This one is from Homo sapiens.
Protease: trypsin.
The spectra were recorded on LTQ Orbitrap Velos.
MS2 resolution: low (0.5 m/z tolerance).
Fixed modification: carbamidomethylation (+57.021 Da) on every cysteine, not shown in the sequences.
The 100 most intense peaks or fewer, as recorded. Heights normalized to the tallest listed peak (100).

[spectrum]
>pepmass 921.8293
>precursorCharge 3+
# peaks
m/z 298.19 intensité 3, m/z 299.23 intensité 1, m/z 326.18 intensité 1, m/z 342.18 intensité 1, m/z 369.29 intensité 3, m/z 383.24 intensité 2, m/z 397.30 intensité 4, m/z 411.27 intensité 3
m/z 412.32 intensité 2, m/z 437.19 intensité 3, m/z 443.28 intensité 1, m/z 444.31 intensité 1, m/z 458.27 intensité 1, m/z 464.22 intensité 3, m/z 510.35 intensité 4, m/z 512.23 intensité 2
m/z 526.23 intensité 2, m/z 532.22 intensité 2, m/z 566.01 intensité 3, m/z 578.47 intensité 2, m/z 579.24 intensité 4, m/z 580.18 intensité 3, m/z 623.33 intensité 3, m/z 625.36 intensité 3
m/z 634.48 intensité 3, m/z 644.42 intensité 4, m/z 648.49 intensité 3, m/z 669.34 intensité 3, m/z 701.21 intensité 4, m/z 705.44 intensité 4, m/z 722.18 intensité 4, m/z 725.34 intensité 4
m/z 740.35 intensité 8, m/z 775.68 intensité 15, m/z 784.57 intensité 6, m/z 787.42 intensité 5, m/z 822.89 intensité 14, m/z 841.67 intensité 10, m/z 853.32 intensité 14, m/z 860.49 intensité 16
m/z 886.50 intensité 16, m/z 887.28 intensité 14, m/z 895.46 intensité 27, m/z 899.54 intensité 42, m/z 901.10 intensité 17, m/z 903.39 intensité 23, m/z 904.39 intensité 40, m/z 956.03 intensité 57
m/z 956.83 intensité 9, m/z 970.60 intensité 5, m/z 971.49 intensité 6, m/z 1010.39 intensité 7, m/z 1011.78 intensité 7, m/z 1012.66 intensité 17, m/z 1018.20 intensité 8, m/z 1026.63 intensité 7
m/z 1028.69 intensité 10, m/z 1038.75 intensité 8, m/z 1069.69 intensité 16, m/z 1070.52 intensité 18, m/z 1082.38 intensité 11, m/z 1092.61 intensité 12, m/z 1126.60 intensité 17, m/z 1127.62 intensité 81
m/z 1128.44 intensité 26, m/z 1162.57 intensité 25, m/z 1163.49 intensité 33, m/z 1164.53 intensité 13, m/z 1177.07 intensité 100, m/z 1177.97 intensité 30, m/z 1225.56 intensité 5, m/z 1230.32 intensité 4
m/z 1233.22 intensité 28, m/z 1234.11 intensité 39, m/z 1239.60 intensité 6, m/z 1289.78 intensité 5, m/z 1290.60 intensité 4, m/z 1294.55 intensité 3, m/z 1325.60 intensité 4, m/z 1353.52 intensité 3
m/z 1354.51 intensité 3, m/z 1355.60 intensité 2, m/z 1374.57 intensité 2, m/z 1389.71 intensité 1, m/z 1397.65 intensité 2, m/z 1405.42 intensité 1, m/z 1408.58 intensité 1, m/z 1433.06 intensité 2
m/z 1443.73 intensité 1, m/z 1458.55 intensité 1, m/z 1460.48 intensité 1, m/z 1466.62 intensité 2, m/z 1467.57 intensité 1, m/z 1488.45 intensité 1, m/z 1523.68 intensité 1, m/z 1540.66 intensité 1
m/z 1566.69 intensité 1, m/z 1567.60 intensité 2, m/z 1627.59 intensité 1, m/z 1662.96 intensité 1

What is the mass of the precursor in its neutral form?
2762.466 Da [(m/z − 1.00728) × 3].

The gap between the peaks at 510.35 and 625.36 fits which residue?
The gap is 115.01, which matches aspartate (D), residue mass 115.03.

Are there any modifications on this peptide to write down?
Yes, the peptide carries a heavy SILAC label on K23 and a heavy SILAC label on R25.

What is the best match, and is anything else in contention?
IAIIVDDIIDDVDSFLAAAETLK[Label:13C(6)15N(2)]ER[Label:13C(6)15N(4)]
Estimated probability: 0.99
Alternatives: none found

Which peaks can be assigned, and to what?
- 298.19: b3+
- 397.30: y6++
- 411.27: b4+
- 510.35: b5+
- 625.36: b6+
- 648.49: b12++
- 784.57: y14++
- 822.89: b15++ or y22+++
- 853.32: b8+
- 860.49: y23+++
- 899.54: y16++
- 956.03: y17++
- 1012.66: y18++
- 1070.52: y19++
- 1127.62: y20++
- 1177.07: y21++
- 1234.11: y22++
- 1325.60: y24++

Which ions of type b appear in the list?
b3, b4, b5, b6, b8 and b12.